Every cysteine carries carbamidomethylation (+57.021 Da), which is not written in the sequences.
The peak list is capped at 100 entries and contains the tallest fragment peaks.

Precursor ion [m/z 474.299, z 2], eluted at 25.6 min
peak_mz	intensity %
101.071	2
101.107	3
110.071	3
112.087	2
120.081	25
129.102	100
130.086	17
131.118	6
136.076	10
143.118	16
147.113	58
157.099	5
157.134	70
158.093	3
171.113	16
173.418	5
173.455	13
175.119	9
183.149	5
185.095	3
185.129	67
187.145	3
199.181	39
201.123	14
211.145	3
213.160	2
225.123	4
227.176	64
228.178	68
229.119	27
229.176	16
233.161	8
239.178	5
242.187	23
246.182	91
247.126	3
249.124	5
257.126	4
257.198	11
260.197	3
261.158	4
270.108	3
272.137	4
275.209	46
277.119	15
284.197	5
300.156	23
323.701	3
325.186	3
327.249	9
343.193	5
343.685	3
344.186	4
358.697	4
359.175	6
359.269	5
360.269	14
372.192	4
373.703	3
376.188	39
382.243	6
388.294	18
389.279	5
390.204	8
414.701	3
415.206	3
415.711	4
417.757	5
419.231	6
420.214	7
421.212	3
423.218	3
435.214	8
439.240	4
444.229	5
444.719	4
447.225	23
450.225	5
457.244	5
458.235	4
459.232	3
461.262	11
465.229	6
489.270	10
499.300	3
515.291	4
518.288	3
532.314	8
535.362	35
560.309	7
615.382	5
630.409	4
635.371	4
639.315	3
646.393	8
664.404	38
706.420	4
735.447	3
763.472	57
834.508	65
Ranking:
1. IAVEFLKK (prob. 0.99)
Modified residues: none
Calculated mass: 946.5852 Da
Protein match: Galactokinase (galK, Q8RHD0)
Residues: 284-291
Observed mass: 946.583 Da
Residues the ladder does not order: none
Annotated peaks:
ion	m/z
y1-18	129.10
a2	157.13
b2	185.13
y7	834.51
y1	147.11
y6	763.47
y2	275.21
internal VEF	376.19
y5	664.40
y4	535.36
imm F	120.08
internal AVEF	447.23
internal AVE	300.16
y3	388.29
y1-17	130.09
y2-18	257.20
internal VEFL	489.27
a5	532.31
y5-18	646.39
internal EFL	390.20
b5	560.31
y6^2+	382.24
b3	284.20
y7^2+	417.76
internal EFL-18	372.19
y5-18^2+	323.70
imm K	101.11

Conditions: Sample organism: Fusobacterium nucleatum subsp. nucleatum ATCC 23726. Experimental condition: strain: ATCC 23726. The protease here was trypsin. How were the spectra acquired? On Orbitrap Fusion, using HCD.